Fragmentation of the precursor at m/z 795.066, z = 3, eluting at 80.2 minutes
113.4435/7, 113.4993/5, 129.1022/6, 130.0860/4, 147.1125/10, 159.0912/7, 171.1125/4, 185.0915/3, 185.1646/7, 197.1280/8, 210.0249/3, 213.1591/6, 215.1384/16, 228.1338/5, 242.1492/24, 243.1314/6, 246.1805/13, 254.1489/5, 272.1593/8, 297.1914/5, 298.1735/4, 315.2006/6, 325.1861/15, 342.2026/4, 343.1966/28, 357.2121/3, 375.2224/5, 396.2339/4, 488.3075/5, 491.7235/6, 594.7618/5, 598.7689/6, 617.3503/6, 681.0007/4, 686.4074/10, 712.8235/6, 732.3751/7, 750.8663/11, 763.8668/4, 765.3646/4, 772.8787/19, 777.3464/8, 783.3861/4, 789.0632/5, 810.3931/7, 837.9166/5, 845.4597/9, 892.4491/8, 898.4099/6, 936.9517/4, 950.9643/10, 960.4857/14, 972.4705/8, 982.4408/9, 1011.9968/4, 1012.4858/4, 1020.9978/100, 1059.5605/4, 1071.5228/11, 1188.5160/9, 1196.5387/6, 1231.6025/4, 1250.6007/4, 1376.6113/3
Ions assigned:
147.11 → y1+ +K
246.18 → y2+ +V
375.22 → y3+ +E
488.31 → y4+ +L
617.35 → y5+ +E
732.38 → y6+ +D
845.46 → y7+ +L
960.49 → y8+ +D
1059.56 → y9+ +V
1231.60 → y11+ +GD
936.95 → y17++
972.47 → y18++ +A
1021.00 → y19++ +P
1071.52 → y20++ +T
242.15 → b3+ +AGL
343.20 → b4+ +T
129.10 → y1-H2O+
130.09 → y1-NH3+
357.21 → y3-H2O+
1012.00 → y19-H2O++
1012.49 → y19-NH3++
325.19 → b4-H2O+
315.20 → a4+
789.06 → precursor-H2O+++
171.11 → int GL
197.13 → int LT-H2O
215.14 → int LT
243.13 → int EL
254.15 → int GLT-H2O
272.16 → int GLT
342.20 → int LEV
396.23 → int PAAR
Interpretation: AGLTPAARPAMDGDVDLDELEVK [0.99]
Mods: none
Molecular formula: C101H167N27O37S
Monoisotopic mass: 2382.1737 Da
Explained intensity: 63%
Cleavages seen: 14 of 22
Measured neutral mass: 2382.176 Da

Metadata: Sample source (organism): Marchantia polymorpha. Recorded for this sample: run type: fraction series; material: thallus with rhizoids; pooled conditions: Tak-1, Tak-2, Mpfer-1, Mpmri-1; extract: strong cation exchange fractionation; fraction: SCX fraction 7. Peptides were generated by digestion with trypsin. MS/MS on Q Exactive Plus, fragmentation by HCD.